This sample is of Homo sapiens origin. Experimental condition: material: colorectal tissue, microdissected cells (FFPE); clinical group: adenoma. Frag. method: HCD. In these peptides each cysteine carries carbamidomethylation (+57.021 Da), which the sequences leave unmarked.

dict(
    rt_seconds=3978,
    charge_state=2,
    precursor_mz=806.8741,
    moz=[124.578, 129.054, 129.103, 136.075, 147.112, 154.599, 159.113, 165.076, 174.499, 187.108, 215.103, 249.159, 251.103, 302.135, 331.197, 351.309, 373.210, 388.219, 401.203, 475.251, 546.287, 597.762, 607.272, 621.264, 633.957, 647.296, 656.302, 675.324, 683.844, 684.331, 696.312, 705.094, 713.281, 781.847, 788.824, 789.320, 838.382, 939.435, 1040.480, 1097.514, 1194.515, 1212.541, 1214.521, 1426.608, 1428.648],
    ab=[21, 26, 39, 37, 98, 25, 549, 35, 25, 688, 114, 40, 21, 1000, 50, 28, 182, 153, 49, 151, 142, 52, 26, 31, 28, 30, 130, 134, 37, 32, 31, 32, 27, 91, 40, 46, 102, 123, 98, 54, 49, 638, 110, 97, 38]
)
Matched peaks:
302.135: b_3
187.108: b_2
1212.541: y_12
159.113: a_2
373.210: a_4
388.219: y_4
475.251: y_5
546.287: y_6
675.324: y_7
656.302: y_13^2+
939.435: y_9
215.103: int. VD
838.382: y_8
1040.480: y_10
147.112: y_1
1426.608: y_14
1097.514: y_11
597.762: y_12-H2O^2+
331.197: y_3
401.203: b_4
1194.515: y_12-H2O
129.103: y_1-H2O
136.075: immonium Y
647.296: y_13-H2O^2+
ID: SVDVDGTTYEASGPSK
Conf.: 99%
Modifications: none
Formula: C67H105N17O29
Mass error: +4.5 ppm
Cleavages seen: 13 of 15
Source protein: Spermatid perinuclear RNA-binding protein (STRBP, Q96SI9)
Location: 421-436
Measured neutral mass: 1611.734 Da
Order not shown by the fragments: S1-V2, P14-S15